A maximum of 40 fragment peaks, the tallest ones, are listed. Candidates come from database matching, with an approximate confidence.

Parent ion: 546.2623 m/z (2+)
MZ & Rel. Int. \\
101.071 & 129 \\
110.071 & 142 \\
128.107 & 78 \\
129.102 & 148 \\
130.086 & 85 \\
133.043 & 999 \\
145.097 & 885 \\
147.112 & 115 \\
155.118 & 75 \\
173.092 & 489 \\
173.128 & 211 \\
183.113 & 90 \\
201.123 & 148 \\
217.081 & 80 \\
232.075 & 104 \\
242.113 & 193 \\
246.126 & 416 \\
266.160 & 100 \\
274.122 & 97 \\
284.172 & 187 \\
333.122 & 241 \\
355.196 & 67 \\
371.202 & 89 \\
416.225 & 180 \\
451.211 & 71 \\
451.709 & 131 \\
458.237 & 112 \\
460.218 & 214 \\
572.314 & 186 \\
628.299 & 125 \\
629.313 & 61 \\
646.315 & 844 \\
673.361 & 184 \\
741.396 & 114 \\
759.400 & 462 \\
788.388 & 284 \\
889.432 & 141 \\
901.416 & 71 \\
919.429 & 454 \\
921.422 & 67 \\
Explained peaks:
  147.112 y1 +K
  284.172 y2 +H
  371.202 y3 +S
  458.237 y4 +S
  646.315 y6 +TS
  759.400 y7 +L
  919.429 y8 +C[Carbamidomethyl]
  460.218 y8^2+
  173.092 b2 +TA
  333.122 b3 +C[Carbamidomethyl]
  129.102 y1-H2O
  130.086 y1-NH3
  266.160 y2-H2O
  628.299 y6-H2O
  741.396 y7-H2O
  901.416 y8-H2O
  451.211 y8-H2O^2+
  451.709 y8-NH3^2+
  145.097 a2
  232.075 int(AC[Carbamidomethyl])
  246.126 int(C[Carbamidomethyl]L-CO)
  274.122 int(C[Carbamidomethyl]L)
  110.071 Imm-H
  133.043 Imm-C(cam)
Interpretation: TAC[Carbamidomethyl]LTSSSHK, probability 99%
Modified residues: carbamidomethylation on C3
Chemical formula: C43H74N14O17S
Theoretical neutral mass: 1090.5077 Da
Cleavages seen: 7 of 9
Protein match: UPF0688 protein C1orf174 (C1orf174, Q8IYL3)
Residues: 40-49
Stretches of unproven order: T1-A2, T5-S6

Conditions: Sample source (organism): Homo sapiens. Conditions of this sample: run type: fraction series; strain: MHCC97H; material: cells; health: hepatocellular carcinoma; method: Q Exactive, data-dependent LC-MS/MS. MS2 fragmentation method: HCD.